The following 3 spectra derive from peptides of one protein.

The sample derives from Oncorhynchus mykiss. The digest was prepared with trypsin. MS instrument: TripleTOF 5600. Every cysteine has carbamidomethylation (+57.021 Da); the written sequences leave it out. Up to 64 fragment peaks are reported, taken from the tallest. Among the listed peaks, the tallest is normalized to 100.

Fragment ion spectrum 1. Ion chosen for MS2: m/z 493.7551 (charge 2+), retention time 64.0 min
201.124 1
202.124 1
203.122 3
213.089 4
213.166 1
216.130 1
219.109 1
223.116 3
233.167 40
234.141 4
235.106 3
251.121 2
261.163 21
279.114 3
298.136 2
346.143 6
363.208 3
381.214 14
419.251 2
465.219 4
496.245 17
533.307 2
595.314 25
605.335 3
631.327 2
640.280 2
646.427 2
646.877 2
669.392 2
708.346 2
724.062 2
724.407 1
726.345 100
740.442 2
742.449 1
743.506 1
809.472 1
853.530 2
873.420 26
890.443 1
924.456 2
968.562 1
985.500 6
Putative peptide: LFMVDFSK
Conf.: 99%
Assignments: 726.345 y6; 233.167 a2; 873.420 y7; 595.314 y5; 261.163 b2; 496.245 y4; 381.214 y3; 346.143 MVD internal; 234.141 y2; 235.106 FS internal; 363.208 y3-H2O; 708.346 y6-H2O; 216.130 y2-H2O

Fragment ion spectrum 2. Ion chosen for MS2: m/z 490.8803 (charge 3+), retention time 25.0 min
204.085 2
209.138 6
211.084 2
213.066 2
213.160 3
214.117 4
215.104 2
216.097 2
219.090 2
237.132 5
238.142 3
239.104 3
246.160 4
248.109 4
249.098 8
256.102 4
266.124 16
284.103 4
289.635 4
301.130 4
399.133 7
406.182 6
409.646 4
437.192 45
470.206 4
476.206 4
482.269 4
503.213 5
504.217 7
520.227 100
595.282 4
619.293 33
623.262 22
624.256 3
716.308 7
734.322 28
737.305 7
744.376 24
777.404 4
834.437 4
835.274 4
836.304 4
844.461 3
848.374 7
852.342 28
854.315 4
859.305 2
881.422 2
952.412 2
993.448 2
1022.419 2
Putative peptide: HQGNWNDVNCAR
Conf.: 99%
Assignments: 520.227 y4; 437.192 b4; 619.293 y5; 734.322 y6; 852.342 b7; 623.262 b5; 266.124 b2; 249.098 b2-NH3; 716.308 y6-H2O; 737.305 b6; 848.374 y7; 406.182 y3; 503.213 y4-NH3; 246.160 y2; 301.130 NW internal; 476.206 b8(2+); 214.117 VN internal; 248.109 b2-H2O; 215.104 DV internal

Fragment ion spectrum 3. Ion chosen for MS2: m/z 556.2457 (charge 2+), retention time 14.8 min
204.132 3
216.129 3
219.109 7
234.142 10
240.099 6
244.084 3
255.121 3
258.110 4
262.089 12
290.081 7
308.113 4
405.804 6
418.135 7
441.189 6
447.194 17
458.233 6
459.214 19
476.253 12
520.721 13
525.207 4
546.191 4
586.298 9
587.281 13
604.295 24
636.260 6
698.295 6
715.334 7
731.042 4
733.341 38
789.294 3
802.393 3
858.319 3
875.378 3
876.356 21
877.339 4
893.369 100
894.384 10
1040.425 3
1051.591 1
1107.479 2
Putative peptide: AFCEQQNSK
Conf.: 99%
Assignments: 893.369 y7; 733.341 y6; 604.295 y5; 876.356 y7-NH3; 459.214 y4-NH3; 447.194 y7(2+); 587.281 y5-NH3; 520.721 y8(2+); 476.253 y4; 234.142 y2; 586.298 y5-H2O; 715.334 y6-H2O; 219.109 b2; 418.135 CEQ internal; 458.233 y4-H2O; 546.191 CEQQ internal; 875.378 y7-H2O; 216.129 y2-H2O; 1040.425 y8

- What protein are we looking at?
  C-type lectin domain-containing protein (GSONMT00026718001, A0A060YM22).

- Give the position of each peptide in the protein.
  AFCEQQNSK (13-21), LFMVDFSK (148-155), HQGNWNDVNCAR (393-404).

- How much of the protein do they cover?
  4% coverage, from 29 of 730 residues.